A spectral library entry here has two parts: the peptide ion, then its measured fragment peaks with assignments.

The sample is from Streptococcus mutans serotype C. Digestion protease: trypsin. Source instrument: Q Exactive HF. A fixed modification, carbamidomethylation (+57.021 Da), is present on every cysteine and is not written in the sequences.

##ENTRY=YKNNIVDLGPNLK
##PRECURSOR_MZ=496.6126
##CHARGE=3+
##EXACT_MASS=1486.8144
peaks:
(1044.523, 3)
(948.450, 19)
(855.490, 7) y8
(847.435, 3) b7
(823.400, 6)
(785.383, 4)
(784.369, 18)
(756.426, 31) y7
(752.350, 10)
(693.860, 4)
(655.296, 4)
(644.336, 20)
(641.398, 20) y6
(636.347, 19)
(633.337, 15) b5
(616.312, 8) b5-NH3
(607.331, 25)
(605.346, 4) a5
(579.909, 4)
(579.805, 100)
(571.293, 12)
(531.277, 18)
(528.314, 29) y5
(520.253, 12) b4
(515.274, 4)
(508.262, 12)
(503.226, 8) b4-NH3
(498.262, 3)
(492.230, 3)
(474.731, 20)
(474.260, 2)
(471.292, 16) y4
(468.254, 3)
(432.751, 3)
(432.250, 3)
(382.210, 4) int(LGPN)
(376.680, 8)
(375.235, 25)
(363.188, 4)
(354.215, 2)
(342.178, 7) int(NNI)
(342.130, 23)
(325.188, 3) int(PNL)
(325.148, 2)
(303.681, 13)
(303.172, 14)
(294.661, 3)
(292.165, 2) b2
(269.124, 4) int(GPN)
(240.133, 2)
(233.129, 4)
(229.118, 3)
(229.094, 8)
(227.102, 3)
(217.356, 3)
(217.333, 13)
(217.082, 35)
(215.104, 2)
(212.103, 16)
(201.124, 11)
(199.565, 2)
(189.087, 14)
(185.166, 3)
(185.129, 2)
(183.112, 2)
(175.119, 17)
(173.093, 2)
(171.113, 3)
(171.076, 14)
(169.097, 3)
(167.081, 2)
(158.093, 3)
(157.133, 2)
(153.067, 2)
(147.113, 8) y1
(145.098, 4)
(143.118, 4)
(136.076, 31) immonium Y
(130.087, 8) y1-NH3
(129.102, 28) y1-H2O
(129.066, 4)
(127.087, 3)
(120.081, 9)
(119.049, 2)
(116.071, 2)
(112.087, 2)
(110.072, 10)
Conf.: very strong